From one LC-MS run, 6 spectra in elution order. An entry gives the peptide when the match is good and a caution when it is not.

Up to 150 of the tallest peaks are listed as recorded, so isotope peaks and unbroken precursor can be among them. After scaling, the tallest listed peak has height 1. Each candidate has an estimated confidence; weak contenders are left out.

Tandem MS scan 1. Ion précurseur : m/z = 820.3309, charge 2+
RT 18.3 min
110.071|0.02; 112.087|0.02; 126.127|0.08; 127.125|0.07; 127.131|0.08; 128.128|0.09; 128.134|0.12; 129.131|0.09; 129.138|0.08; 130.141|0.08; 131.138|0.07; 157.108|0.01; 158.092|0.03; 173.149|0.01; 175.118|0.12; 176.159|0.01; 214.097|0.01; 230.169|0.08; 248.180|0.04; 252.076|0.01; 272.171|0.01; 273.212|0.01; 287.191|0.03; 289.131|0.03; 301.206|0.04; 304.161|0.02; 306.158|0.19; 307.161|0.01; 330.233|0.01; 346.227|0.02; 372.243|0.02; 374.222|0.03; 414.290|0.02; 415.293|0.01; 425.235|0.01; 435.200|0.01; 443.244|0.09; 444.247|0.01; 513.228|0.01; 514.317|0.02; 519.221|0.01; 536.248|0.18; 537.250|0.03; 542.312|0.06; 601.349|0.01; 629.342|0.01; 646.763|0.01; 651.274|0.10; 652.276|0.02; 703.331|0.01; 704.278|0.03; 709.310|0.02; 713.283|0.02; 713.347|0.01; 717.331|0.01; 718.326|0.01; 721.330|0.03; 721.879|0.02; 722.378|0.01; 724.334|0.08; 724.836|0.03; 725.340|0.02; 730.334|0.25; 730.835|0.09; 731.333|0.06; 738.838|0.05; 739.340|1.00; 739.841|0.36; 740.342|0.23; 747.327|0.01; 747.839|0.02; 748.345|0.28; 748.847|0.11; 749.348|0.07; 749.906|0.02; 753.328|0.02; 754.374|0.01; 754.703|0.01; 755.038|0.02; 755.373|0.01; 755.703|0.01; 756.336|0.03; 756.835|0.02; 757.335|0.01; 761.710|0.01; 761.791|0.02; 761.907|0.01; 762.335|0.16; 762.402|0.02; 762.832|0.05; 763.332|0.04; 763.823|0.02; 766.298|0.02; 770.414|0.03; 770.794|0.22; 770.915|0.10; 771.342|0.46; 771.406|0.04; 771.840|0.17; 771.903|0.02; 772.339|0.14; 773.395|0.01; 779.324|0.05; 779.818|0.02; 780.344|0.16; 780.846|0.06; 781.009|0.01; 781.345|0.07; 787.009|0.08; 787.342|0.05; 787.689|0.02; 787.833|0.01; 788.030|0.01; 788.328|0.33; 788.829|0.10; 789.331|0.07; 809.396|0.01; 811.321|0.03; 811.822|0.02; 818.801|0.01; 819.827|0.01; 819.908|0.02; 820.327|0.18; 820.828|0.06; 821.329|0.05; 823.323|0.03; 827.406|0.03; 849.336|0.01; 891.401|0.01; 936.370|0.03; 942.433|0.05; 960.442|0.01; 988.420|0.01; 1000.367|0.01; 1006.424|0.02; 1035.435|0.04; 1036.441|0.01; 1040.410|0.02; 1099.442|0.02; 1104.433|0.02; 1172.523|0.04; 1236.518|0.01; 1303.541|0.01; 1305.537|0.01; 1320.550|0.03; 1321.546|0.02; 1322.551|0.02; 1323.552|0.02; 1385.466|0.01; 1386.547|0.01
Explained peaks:
175.118 → y1
306.158 → y2
435.200 → y3
536.248 → y4
651.274 → y5
766.298 → y6
1000.367 → y8
1099.442 → y9
287.191 → b1
374.222 → b2
157.108 → y1-H2O
158.092 → y1-NH3
289.131 → y2-NH3
519.221 → y4-NH3
849.336 → y7-CH4SO
936.370 → y8-CH4SO
1035.435 → y9-CH4SO
443.244 → b3-H3PO4
542.312 → b4-H3PO4
629.342 → b5-H3PO4
709.310 → b5-H2O
891.401 → b7-H3PO4
1006.424 → b8-H3PO4
1040.410 → b8-CH4SO
1236.518 → b10-H3PO4
346.227 → a2
513.228 → a3
771.342 → parent-H3PO4^2
788.328 → parent-CH4SO^2
811.321 → parent-H2O^2
820.327 → parent^2
112.087 → immonium R-NH3
230.169 → cleaved tag
126.127 → tag reporter
127.125 → tag reporter
127.131 → tag reporter
128.128 → tag reporter
128.134 → tag reporter
129.131 → tag reporter
129.138 → tag reporter
130.141 → tag reporter
131.138 → tag reporter
307.161 → y2 13C
444.247 → b3-H3PO4 13C
537.250 → y4 13C
652.276 → y5 13C
771.840 → parent-H3PO4^2 13C
772.339 → parent-H3PO4^2 13C2
788.829 → parent-CH4SO^2 13C
789.331 → parent-CH4SO^2 13C2
811.822 → parent-H2O^2 13C
820.828 → parent^2 13C
821.329 → parent^2 13C2
1036.441 → y9-CH4SO 13C
Potential peptides: {"(+229.16)-GSS(+79.97)VSM(+15.99)DDTEMR": "near certain, 98%"}
Calculated mass: 1638.6469 Da | Precursor mass error: +0.2 ppm | Intensity explained: 43% | Cleavages seen: 10 of 11 | Residues the ladder does not order: S5-M6

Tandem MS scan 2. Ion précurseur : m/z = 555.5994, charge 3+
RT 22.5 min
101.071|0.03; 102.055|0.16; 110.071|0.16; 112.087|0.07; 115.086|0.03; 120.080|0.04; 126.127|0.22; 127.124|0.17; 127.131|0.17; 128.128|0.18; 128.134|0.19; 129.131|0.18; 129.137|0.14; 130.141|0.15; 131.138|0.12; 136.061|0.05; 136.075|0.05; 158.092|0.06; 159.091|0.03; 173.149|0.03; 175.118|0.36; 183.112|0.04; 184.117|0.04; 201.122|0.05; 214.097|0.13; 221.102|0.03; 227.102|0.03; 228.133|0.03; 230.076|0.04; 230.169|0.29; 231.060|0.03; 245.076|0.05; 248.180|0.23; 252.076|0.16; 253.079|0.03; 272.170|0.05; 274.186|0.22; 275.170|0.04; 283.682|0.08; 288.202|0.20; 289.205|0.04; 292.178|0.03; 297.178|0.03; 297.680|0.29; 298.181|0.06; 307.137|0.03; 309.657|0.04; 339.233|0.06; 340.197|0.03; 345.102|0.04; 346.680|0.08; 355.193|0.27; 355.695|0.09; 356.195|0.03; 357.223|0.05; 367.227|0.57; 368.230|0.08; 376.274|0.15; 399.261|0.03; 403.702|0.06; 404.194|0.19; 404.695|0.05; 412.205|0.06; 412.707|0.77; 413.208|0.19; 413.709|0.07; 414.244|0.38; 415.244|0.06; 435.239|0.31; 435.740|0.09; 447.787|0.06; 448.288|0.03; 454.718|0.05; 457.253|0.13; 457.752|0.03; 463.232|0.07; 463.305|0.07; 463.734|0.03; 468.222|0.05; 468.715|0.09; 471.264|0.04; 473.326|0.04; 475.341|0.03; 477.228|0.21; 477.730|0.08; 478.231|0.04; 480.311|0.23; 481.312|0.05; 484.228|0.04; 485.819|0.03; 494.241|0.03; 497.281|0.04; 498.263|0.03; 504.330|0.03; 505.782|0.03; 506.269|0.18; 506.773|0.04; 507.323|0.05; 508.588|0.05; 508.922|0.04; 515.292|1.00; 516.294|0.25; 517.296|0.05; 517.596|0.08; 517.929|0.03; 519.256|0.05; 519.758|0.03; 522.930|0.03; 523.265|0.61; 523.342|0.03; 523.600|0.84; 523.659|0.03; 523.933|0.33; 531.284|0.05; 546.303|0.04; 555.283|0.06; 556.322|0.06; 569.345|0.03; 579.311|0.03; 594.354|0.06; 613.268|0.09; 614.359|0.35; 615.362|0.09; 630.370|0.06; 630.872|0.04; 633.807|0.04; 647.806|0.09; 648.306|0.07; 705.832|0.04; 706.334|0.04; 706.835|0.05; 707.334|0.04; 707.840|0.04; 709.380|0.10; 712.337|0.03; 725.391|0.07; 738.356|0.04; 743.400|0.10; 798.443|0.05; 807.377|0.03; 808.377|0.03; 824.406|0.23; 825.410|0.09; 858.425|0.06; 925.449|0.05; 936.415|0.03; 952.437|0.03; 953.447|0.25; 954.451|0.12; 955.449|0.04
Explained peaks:
175.118 → y1
288.202 → y2
613.268 → y5
307.137 → y5^2
712.337 → y6
367.227 → b1
480.311 → b2
594.354 → b3
297.680 → b3^2
709.380 → b4
355.193 → b4^2
824.406 → b5
412.707 → b5^2
953.447 → b6
477.228 → b6^2
158.092 → y1-NH3
357.223 → y3-H3PO4
414.244 → y4-H3PO4
515.292 → y5-H3PO4
614.359 → y6-H3PO4
743.400 → y7-H3PO4
858.425 → y8-H3PO4
346.680 → b4-NH3^2
807.377 → b5-NH3
403.702 → b5-H2O^2
404.194 → b5-NH3^2
936.415 → b6-NH3
468.222 → b6-H2O^2
468.715 → b6-NH3^2
339.233 → a1
925.449 → a6
183.112 → VT-H2O internal
201.122 → VT internal
228.133 → LN internal
230.076 → ND internal
231.060 → DD internal
245.076 → DE internal
345.102 → NDD internal
102.055 → immonium E
110.071 → immonium H
112.087 → immonium R-NH3
230.169 → cleaved tag
126.127 → tag reporter
127.124 → tag reporter
127.131 → tag reporter
128.128 → tag reporter
128.134 → tag reporter
129.131 → tag reporter
129.137 → tag reporter
130.141 → tag reporter
131.138 → tag reporter
289.205 → y2 13C
298.181 → b3^2 13C
355.695 → b4^2 13C
356.195 → b4^2 13C2
368.230 → b1 13C
404.695 → b5-NH3^2 13C
413.208 → b5^2 13C
413.709 → b5^2 13C2
415.244 → y4-H3PO4 13C
477.730 → b6^2 13C
478.231 → b6^2 13C2
481.312 → b2 13C
516.294 → y5-H3PO4 13C
517.296 → y5-H3PO4 13C2
615.362 → y6-H3PO4 13C
808.377 → b5-NH3 13C
825.410 → b5 13C
954.451 → b6 13C
955.449 → b6 13C2
Potential peptides: {"(+229.16)-HLNDDEVTGS(+79.97)IR": "near certain, 99%"}
Calculated mass: 1663.7770 Da | Precursor mass error: -0.4 ppm | Intensity explained: 62% | Cleavages seen: 9 of 11 | Residues the ladder does not order: T8-S10

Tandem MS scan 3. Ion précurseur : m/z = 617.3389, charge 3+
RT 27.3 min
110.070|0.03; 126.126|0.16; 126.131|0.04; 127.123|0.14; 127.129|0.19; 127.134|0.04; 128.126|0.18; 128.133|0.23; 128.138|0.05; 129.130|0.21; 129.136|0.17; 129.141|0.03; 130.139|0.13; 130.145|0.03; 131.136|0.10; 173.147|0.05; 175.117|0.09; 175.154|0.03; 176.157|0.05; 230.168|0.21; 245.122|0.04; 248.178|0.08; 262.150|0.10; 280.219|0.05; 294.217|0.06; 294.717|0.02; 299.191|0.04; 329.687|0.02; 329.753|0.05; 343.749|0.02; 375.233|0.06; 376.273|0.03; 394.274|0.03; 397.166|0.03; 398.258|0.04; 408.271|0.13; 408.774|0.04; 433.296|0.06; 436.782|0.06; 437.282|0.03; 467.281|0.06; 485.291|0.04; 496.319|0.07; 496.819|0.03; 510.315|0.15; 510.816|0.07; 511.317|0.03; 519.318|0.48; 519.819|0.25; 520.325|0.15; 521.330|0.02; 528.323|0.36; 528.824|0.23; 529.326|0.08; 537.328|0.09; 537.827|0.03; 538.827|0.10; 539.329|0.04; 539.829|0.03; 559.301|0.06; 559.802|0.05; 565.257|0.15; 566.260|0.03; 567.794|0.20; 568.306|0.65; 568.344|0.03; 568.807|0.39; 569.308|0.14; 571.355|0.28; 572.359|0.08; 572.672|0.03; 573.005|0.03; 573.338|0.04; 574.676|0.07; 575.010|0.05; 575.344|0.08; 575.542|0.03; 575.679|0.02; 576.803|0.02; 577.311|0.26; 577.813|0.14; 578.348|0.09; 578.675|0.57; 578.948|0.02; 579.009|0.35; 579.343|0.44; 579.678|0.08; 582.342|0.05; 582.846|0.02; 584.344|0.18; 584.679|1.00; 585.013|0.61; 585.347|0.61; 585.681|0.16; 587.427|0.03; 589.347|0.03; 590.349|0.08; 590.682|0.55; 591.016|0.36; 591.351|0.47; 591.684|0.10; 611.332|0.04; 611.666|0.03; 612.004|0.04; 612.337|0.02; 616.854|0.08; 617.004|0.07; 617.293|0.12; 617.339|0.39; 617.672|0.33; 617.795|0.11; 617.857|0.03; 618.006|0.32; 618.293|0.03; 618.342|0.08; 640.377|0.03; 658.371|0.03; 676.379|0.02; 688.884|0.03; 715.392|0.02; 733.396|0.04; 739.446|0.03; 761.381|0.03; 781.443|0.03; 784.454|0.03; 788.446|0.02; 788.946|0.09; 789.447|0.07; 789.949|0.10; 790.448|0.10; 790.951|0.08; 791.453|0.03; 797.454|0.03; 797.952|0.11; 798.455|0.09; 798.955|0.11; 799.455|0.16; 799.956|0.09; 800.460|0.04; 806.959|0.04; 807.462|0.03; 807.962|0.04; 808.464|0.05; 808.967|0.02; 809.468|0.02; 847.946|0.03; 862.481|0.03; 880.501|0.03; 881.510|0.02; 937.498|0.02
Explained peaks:
376.273 → y1
433.296 → y2
587.427 → b1
294.217 → b1^2
343.749 → b2^2
408.271 → b3^2
436.782 → b4^2
510.315 → b5^2
538.827 → b6^2
582.342 → b7^2
589.347 → y4-H3PO4
676.379 → y5-H3PO4
733.396 → y6-H3PO4
937.498 → y8-H3PO4
573.338 → b7-H2O^2
688.884 → b10-H3PO4^2
584.679 → parent-H3PO4^3
611.332 → parent-H2O^3
617.339 → parent^3
230.168 → cleaved tag
126.126 → tag reporter
126.131 → tag reporter
127.123 → tag reporter
127.129 → tag reporter
127.134 → tag reporter
128.126 → tag reporter
128.133 → tag reporter
128.138 → tag reporter
129.130 → tag reporter
129.136 → tag reporter
129.141 → tag reporter
130.139 → tag reporter
130.145 → tag reporter
131.136 → tag reporter
294.717 → b1^2 13C
408.774 → b3^2 13C
437.282 → b4^2 13C
510.816 → b5^2 13C
511.317 → b5^2 13C2
539.329 → b6^2 13C
539.829 → b6^2 13C2
582.846 → b7^2 13C
585.013 → parent-H3PO4^3 13C
585.347 → parent-H3PO4^3 13C2
585.681 → parent-H3PO4^3 13C3
611.666 → parent-H2O^3 13C
612.004 → parent-H2O^3 13C2
612.337 → parent-H2O^3 13C3
617.672 → parent^3 13C
618.006 → parent^3 13C2
618.342 → parent^3 13C3
Potential peptides: {"(+229.16)-K(+229.16)VEGFGSSS(+79.97)GK(+229.16)": "toss-up, 40%", "(+229.16)-K(+229.16)VEGFGSS(+79.97)SGK(+229.16)": "long shot, 35%", "(+229.16)-K(+229.16)VEGFGS(+79.97)SSGK(+229.16)": "long shot, 25%"}

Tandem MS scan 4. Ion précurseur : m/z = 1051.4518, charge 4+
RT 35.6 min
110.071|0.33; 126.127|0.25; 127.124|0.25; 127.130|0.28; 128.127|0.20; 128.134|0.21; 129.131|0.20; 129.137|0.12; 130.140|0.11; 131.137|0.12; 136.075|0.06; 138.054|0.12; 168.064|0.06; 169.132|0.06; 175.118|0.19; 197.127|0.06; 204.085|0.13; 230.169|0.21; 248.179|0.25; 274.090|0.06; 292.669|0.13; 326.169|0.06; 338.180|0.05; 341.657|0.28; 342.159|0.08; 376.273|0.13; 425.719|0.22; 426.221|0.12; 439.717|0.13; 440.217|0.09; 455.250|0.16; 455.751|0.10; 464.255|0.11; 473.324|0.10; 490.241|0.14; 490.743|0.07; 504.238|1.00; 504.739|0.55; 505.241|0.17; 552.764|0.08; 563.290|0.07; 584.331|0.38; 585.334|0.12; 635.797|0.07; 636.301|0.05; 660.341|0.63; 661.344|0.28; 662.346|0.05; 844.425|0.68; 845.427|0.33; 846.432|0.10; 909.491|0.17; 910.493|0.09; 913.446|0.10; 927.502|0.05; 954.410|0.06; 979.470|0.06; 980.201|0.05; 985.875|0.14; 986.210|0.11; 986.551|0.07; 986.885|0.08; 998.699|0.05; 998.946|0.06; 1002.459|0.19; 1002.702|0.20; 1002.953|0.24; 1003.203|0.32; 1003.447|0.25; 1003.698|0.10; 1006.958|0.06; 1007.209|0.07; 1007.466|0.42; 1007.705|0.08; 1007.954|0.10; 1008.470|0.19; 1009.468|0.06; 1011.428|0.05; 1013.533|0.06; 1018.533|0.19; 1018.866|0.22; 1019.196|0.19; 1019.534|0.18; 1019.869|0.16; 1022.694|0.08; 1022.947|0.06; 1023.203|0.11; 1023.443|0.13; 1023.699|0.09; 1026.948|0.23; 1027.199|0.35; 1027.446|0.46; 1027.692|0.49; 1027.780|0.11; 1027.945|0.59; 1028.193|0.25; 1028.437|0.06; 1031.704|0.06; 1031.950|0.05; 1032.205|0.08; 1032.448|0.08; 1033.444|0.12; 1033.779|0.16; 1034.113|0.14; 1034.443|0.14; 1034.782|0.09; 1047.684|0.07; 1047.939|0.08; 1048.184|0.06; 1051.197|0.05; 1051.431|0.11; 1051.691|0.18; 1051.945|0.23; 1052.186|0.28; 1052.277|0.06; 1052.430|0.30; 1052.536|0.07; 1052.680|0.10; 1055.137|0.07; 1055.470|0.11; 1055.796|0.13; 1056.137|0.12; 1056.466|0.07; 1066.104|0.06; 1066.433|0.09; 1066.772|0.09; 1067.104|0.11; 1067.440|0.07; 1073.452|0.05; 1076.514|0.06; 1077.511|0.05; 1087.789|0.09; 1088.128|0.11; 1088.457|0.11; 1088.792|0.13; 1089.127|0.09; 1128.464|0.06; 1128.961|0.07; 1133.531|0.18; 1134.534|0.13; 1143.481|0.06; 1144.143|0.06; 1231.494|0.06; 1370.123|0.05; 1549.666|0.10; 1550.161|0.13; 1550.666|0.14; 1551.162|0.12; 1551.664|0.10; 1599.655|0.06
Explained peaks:
175.118 → y1
338.180 → y2
563.290 → y4
660.341 → y5
844.425 → y7
1011.428 → y8
1231.494 → y10
1066.104 → y26^3
341.657 → b3^2
439.717 → b5^2
1007.466 → b6
504.238 → b6^2
552.764 → b7^2
913.446 → y8-H3PO4
1076.514 → y9-H3PO4
1133.531 → y10-H3PO4
635.797 → y11-H3PO4^2
1549.666 → y26-H3PO4^2
584.331 → b3-H3PO4
292.669 → b3-H3PO4^2
909.491 → b6-H3PO4
455.250 → b6-H3PO4^2
979.470 → a6
1026.948 → parent-H3PO4^4
169.132 → PV-CO internal
197.127 → PV internal
326.169 → PVE internal
110.071 → immonium H
136.075 → immonium Y
230.169 → cleaved tag
126.127 → tag reporter
127.124 → tag reporter
127.130 → tag reporter
128.127 → tag reporter
128.134 → tag reporter
129.131 → tag reporter
129.137 → tag reporter
130.140 → tag reporter
131.137 → tag reporter
342.159 → b3^2 13C
440.217 → b5^2 13C
455.751 → b6-H3PO4^2 13C
504.739 → b6^2 13C
505.241 → b6^2 13C2
585.334 → b3-H3PO4 13C
636.301 → y11-H3PO4^2 13C
661.344 → y5 13C
662.346 → y5 13C2
845.427 → y7 13C
846.432 → y7 13C2
910.493 → b6-H3PO4 13C
1008.470 → b6 13C
1009.468 → b6 13C2
1027.199 → parent-H3PO4^4 13C
1027.446 → parent-H3PO4^4 13C2
1027.692 → parent-H3PO4^4 13C3
1066.433 → y26^3 13C
1066.772 → y26^3 13C2
1067.104 → y26^3 13C3
1077.511 → y9-H3PO4 13C
1134.534 → y10-H3PO4 13C
1550.161 → y26-H3PO4^2 13C
1550.666 → y26-H3PO4^2 13C2
1551.162 → y26-H3PO4^2 13C3
Potential peptides: {"(+229.16)-ERS(+79.97)PVEPPLMEEEQHEEMGYQHGYS(+79.97)PSPPQYR": "near certain, 99%"}
Calculated mass: 4201.7791 Da | Precursor mass error: -0.2 ppm | Intensity explained: 54% | Cleavages seen: 11 of 31 | Residues the ladder does not order: E1-S3, P4-V5, P8-H22, G23-Y24, P26-S27, P29-Q30

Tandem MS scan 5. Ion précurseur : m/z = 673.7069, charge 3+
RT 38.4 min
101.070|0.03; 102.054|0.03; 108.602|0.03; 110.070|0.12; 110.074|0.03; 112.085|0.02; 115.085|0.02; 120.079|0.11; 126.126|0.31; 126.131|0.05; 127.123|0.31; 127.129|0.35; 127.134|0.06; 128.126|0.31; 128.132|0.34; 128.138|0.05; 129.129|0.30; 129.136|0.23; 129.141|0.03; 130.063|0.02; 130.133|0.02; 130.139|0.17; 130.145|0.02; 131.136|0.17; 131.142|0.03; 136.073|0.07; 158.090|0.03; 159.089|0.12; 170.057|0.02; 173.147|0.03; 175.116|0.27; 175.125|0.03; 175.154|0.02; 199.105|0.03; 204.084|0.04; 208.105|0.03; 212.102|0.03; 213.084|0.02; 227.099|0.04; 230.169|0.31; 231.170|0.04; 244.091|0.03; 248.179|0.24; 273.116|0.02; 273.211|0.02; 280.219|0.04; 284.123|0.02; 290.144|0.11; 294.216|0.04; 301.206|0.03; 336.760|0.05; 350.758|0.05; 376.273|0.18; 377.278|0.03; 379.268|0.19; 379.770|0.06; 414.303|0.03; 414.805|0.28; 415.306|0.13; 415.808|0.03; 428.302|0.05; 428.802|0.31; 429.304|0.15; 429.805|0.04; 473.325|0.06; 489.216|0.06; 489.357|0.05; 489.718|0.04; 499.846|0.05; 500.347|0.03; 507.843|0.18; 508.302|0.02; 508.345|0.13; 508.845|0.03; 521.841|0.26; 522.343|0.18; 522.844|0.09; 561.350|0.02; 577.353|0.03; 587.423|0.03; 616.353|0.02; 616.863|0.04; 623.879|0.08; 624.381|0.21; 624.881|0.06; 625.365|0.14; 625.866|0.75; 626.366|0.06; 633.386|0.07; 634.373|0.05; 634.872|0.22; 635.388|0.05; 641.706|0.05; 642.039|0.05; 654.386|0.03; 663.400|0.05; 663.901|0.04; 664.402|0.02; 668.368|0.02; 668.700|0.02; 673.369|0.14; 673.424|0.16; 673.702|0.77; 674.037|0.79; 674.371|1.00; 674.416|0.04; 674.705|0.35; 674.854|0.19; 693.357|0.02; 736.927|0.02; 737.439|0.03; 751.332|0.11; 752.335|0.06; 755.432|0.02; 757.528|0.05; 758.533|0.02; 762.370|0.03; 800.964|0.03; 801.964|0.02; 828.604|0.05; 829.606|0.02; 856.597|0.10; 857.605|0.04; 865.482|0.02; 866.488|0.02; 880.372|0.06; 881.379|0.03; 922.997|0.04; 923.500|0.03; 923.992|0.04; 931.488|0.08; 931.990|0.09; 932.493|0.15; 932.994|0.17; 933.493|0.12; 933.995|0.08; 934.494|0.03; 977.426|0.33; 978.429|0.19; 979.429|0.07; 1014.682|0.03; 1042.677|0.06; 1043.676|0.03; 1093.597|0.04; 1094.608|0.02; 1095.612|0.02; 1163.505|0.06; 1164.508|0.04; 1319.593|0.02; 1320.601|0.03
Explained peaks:
175.116 → y1
290.144 → y2
751.332 → y6
880.372 → y7
977.426 → y8
489.216 → y8^2
1163.505 → y9
1319.593 → y11
587.423 → b1
294.216 → b1^2
350.758 → b2^2
757.528 → b3
379.268 → b3^2
856.597 → b4
428.802 → b4^2
1042.677 → b5
521.841 → b5^2
663.400 → b8^2
736.927 → b9^2
800.964 → b10^2
865.482 → b11^2
922.997 → b12^2
158.090 → y1-NH3
273.116 → y2-NH3
828.604 → a4
1014.682 → a5
673.702 → parent^3
284.123 → PEG internal
101.070 → immonium Q
102.054 → immonium E
112.085 → immonium R-NH3
120.079 → immonium F
159.089 → immonium W
230.169 → cleaved tag
126.126 → tag reporter
126.131 → tag reporter
127.123 → tag reporter
127.129 → tag reporter
127.134 → tag reporter
128.126 → tag reporter
128.132 → tag reporter
128.138 → tag reporter
129.129 → tag reporter
129.136 → tag reporter
129.141 → tag reporter
130.133 → tag reporter
130.139 → tag reporter
130.145 → tag reporter
131.136 → tag reporter
131.142 → tag reporter
231.170 → cleaved tag 13C
379.770 → b3^2 13C
429.304 → b4^2 13C
429.805 → b4^2 13C2
489.718 → y8^2 13C
522.343 → b5^2 13C
522.844 → b5^2 13C2
663.901 → b8^2 13C
664.402 → b8^2 13C2
674.037 → parent^3 13C
674.371 → parent^3 13C2
674.705 → parent^3 13C3
752.335 → y6 13C
758.533 → b3 13C
829.606 → a4 13C
857.605 → b4 13C
881.379 → y7 13C
923.500 → b12^2 13C
978.429 → y8 13C
979.429 → y8 13C2
1043.676 → b5 13C
1164.508 → y9 13C
1320.601 → y11 13C
Potential peptides: {"(+229.16)-K(+229.16)LGVWPEGFQEDR": "near certain, 99%"}
Calculated mass: 2018.0991 Da | Precursor mass error: -0.1 ppm | Intensity explained: 63% | Cleavages seen: 12 of 12 | Residues the ladder does not order: none

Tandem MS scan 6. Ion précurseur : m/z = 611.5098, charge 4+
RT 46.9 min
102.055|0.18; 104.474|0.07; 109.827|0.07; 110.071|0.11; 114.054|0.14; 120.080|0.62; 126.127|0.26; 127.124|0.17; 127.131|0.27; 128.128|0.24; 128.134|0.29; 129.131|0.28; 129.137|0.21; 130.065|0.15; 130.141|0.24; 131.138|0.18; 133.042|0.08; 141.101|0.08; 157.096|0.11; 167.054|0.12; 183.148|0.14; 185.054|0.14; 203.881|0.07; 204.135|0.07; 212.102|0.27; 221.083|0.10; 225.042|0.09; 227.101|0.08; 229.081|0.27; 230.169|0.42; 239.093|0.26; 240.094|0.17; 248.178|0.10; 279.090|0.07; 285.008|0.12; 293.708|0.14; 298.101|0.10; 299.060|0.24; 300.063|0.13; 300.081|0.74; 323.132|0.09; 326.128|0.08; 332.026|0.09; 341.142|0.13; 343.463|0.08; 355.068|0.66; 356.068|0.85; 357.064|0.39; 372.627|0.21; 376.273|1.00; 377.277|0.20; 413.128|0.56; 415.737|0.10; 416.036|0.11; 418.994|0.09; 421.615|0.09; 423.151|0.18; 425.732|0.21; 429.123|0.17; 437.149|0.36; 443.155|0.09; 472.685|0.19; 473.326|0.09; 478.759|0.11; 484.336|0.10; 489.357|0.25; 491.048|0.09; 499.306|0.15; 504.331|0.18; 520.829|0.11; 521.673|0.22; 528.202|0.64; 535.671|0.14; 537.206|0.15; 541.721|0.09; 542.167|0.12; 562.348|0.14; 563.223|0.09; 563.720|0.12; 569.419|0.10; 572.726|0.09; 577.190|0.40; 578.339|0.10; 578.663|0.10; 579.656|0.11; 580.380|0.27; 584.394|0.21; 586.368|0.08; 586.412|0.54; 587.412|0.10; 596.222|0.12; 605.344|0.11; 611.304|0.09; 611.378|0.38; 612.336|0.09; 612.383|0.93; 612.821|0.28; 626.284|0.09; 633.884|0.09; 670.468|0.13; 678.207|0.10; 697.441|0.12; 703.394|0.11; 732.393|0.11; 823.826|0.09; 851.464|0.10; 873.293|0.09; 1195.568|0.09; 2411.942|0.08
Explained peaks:
376.273 → y1
489.357 → y2
586.412 → y3
293.708 → y3^2
114.054 → b1
229.081 → b2
697.441 → y4-H2O
298.101 → b3-H3PO4
413.128 → b4-H3PO4
542.167 → b5-H3PO4
323.132 → EPN-H2O internal
341.142 → EPN internal
102.055 → immonium E
120.080 → immonium F
230.169 → cleaved tag
126.127 → tag reporter
127.124 → tag reporter
127.131 → tag reporter
128.128 → tag reporter
128.134 → tag reporter
129.131 → tag reporter
129.137 → tag reporter
130.141 → tag reporter
131.138 → tag reporter
377.277 → y1 13C
587.412 → y3 13C
Potential peptides: {"(+42.01)-ADS(+79.97)DEWDADNFEPNEPIK(+229.16)": "very likely, 90%"}
Calculated mass: 2442.0103 Da | Precursor mass error: -0.1 ppm | Intensity explained: 33% | Cleavages seen: 5 of 17 | Residues the ladder does not order: S3-E15

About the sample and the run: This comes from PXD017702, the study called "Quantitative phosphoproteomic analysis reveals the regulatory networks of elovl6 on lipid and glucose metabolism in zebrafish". The sample was taken from Danio rerio. The study asks how loss of the fatty acid elongase elovl6 rewires lipid and glucose metabolism in zebrafish liver. Livers of wild-type and elovl6 knockout fish (three fish pooled per sample, three samples per genotype) were analysed by transcriptomics, TMT proteomics and TMT phosphoproteomics. These runs are high-pH fractions of one TMT-labelled, phosphopeptide-enriched pool holding both genotypes. Experimental condition: material: liver; extract: IMAC phosphopeptide enrichment; tmt mix: wild type and elovl6 knockout livers. The proteins were cleaved with trypsin. Fragmentation was carried out by HCD, with Q Exactive Plus as the instrument.